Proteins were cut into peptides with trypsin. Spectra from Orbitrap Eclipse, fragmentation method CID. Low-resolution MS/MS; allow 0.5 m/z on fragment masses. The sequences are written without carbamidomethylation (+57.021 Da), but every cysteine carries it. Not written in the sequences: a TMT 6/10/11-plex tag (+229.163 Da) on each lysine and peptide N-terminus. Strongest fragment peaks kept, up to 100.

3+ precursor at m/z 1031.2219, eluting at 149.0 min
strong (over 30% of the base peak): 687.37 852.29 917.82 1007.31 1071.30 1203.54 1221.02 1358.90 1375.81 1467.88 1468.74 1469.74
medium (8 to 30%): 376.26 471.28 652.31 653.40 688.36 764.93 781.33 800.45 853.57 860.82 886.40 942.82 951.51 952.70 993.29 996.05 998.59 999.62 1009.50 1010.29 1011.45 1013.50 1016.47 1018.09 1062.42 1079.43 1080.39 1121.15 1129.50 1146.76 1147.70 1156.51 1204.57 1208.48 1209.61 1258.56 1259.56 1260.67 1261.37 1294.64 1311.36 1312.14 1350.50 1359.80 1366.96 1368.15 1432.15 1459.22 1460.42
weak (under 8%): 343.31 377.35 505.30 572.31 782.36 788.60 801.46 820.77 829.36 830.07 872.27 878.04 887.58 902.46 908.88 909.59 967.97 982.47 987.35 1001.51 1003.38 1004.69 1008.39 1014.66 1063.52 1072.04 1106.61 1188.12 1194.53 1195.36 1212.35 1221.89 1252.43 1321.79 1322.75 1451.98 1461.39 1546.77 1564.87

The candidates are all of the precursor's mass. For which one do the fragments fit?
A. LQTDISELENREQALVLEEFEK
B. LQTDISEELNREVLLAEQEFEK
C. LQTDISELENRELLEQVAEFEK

Option C: LQTDISELENRELLEQVAEFEK. The counts of b and y ions that match are 28 for A, 26 for B and 35 for C.

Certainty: confident
Labelled peaks:
| m/z | ion |
|---|---|
| 343.31 | b1 |
| 376.26 | y1 |
| 377.35 | y1 13C |
| 471.28 | b2 |
| 505.30 | y2 |
| 572.31 | b3 |
| 652.31 | y3 |
| 653.40 | y3 13C |
| 687.37 | b4 |
| 688.36 | b4 13C |
| 764.93 | b11 2+ or y17 3+ |
| 781.33 | y4 |
| 800.45 | b5 |
| 801.46 | b5 13C |
| 829.36 | b12 2+ |
| 852.29 | y5 |
| 860.82 | y12 2+ |
| 886.40 | b13 2+ |
| 917.82 | y13 2+ |
| 942.82 | b14 2+ |
| 951.51 | y6 |
| 952.70 | y6 13C |
| 982.47 | y14 2+ |
| 1007.31 | b15 2+ |
| 1016.47 | b7 |
| 1071.30 | b16 2+ |
| 1079.43 | y7 |
| 1080.39 | y7 13C |
| 1129.50 | b8 |
| 1146.76 | y17 2+ |
| 1156.51 | b18 2+ |
| 1203.54 | y18 2+ |
| 1208.48 | y8 |
| 1209.61 | y8 13C |
| 1221.02 | b19 2+ |
| 1258.56 | b9 |
| 1259.56 | b9 13C |
| 1294.64 | b20 2+ |
| 1311.36 | y20 2+ |
| 1321.79 | y9 |
| 1322.75 | y9 13C |
| 1358.90 | b21 2+ |
| 1546.77 | y11-NH3 |